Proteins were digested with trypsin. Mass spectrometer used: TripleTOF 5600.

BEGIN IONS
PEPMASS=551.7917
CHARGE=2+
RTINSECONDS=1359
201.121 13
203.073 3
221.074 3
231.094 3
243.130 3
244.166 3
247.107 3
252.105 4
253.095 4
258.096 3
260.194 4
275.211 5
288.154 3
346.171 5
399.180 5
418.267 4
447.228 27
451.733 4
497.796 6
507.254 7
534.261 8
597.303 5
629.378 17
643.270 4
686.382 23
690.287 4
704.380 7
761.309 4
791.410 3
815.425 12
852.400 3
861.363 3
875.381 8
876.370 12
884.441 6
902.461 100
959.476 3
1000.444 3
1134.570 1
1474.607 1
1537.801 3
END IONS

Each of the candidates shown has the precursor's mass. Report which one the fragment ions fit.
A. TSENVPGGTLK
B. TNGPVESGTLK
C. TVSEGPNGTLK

C: TVSEGPNGTLK.

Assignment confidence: 99%
Fragment ions:
mz,ion
201.121,b2
260.194,y2
288.154,b3
399.180,b4-H2O
418.267,y4
451.733,y9++
686.382,y7
815.425,y8
884.441,y9-H2O
902.461,y9